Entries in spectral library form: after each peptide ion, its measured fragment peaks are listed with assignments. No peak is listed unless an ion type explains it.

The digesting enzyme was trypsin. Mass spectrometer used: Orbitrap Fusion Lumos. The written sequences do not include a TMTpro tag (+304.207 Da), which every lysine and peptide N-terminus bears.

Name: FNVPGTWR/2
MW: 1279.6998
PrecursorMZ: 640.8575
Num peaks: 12
159.09 100 imm(W)
305.21 24 cleaved tag
452.29 15 b1
566.32 37 b2
599.29 44 y5-NH3
616.32 45 y5
637.40 15 a3
665.39 41 b3
715.39 8 y6
819.47 8 b5
829.43 13 y7
920.51 11 b6
Chance of being right: 0.99

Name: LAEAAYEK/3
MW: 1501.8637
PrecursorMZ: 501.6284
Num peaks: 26
136.08 75 imm(Y)
201.09 2 AE internal
207.11 6 AY-CO internal
235.11 3 AY internal
265.12 12 YE-CO internal
281.68 4 y2-H2O 2+
293.11 5 YE internal
305.21 8 cleaved tag
372.22 3 y3 2+
390.30 6 a1
418.30 26 b1
451.32 77 y1
489.33 30 b2
562.35 16 y2-H2O
580.36 64 y2
590.38 8 a3
618.38 100 b3
661.42 9 a4
671.40 1 b4-H2O
689.41 87 b4
732.46 7 a5
742.44 2 b5-H2O
743.42 22 y3
760.45 60 b5
814.46 3 y4
923.51 2 b6
Chance of being right: 0.99

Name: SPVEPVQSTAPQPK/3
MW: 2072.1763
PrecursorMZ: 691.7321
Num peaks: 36
169.13 6 PV-CO internal
197.13 5 PV internal
198.12 4 PQ-CO internal
216.10 2 QS internal
226.12 14 PQ internal
274.69 3 y2 2+
305.21 2 cleaved tag
325.19 19 PVQ internal
378.73 2 y4-NH3 2+
387.24 7 y4 2+
392.25 16 b1
394.21 3 APQP internal
412.22 1 PVQS internal
451.32 7 y1
548.37 100 y2
560.37 3 a3
588.37 18 b3
658.42 2 y3-H2O
659.40 5 y3-NH3
676.43 2 y3
689.41 4 a4
717.41 93 b4
773.48 39 y4
814.46 2 b5
844.52 4 y5
885.53 4 a6
895.52 1 b6-H2O
913.53 23 b6
945.57 1 y6
1032.60 2 y7
1041.59 4 b7
1128.62 1 b8
1211.66 2 b9-H2O
1229.67 2 b9
1282.69 2 b10-H2O
1300.70 2 b10
Chance of being right: 0.99

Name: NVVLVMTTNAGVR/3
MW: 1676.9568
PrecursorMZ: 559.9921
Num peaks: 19
305.22 16 cleaved tag
331.21 8 y3
342.18 8 NAGV internal
402.25 8 y4
419.26 44 b1
490.33 20 a2
516.29 16 y5
518.32 99 b2
589.40 6 a3
617.33 28 y6
617.39 100 b3
718.38 64 y7
730.48 65 b4
829.55 23 b5
831.41 10 y8-H2O
849.42 66 y8
948.49 14 y9
1043.57 6 y10-H2O
1061.57 9 y10
Chance of being right: 0.99

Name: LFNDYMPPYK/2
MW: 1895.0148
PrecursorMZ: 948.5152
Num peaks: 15
305.21 11 cleaved tag
390.30 13 a1
418.30 29 b1
451.32 16 y1
537.38 4 a2
565.37 15 b2
614.38 5 y2
679.41 4 b3
711.43 16 y3
794.44 34 b4
808.49 100 y4
939.53 11 y5
957.50 39 b5
1060.54 7 a6
1088.53 34 b6
Chance of being right: 0.99